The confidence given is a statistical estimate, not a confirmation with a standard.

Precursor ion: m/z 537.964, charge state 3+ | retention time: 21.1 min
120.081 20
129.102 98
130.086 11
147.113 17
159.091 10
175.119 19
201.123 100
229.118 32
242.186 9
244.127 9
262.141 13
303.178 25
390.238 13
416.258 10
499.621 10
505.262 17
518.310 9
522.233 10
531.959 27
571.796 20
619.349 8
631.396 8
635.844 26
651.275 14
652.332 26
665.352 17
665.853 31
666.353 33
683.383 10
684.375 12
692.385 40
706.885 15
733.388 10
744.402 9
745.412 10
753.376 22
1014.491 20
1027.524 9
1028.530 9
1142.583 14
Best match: DLLKKGGFTFDKDK, probability 0.99
Formula: C74H118N18O22
Matched intensity: 69%
Cleavages seen: 11 of 13
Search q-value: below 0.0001
Neutral mass: 1610.870 Da
Residues whose order the peaks leave open: G6-F8
Peaks accounted for: imm. F at 120.081; y1-H2O at 129.102; y1-NH3 at 130.086; y1 at 147.113; a2 at 201.123; b2 at 229.118; internal LK at 242.186; y2-H2O at 244.127; y2 at 262.141; y3 at 390.238; y13 3+ at 499.621; y4 at 505.262; precursor-H2O 3+ at 531.959; y10 2+ at 571.796; y11 2+ at 635.844; y5 at 652.332; y12-H2O 2+ at 683.383; y12 2+ at 692.385; b13 2+ at 733.388; y6 at 753.376; y9 at 1014.491; y10 at 1142.583

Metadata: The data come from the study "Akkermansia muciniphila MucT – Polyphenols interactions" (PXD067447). The sample originates from Akkermansia muciniphila ATCC BAA-835. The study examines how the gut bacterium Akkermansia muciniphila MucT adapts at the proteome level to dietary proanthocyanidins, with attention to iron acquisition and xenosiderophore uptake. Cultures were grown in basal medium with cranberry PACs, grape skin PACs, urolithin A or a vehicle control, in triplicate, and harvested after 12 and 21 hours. Sample conditions: strain: MucT (ATCC BAA-835); material: cells; medium: basal medium; treatment: vehicle control; time: 21 h. Digestion: trypsin. Spectra were recorded on Orbitrap Exploris 480 using HCD fragmentation.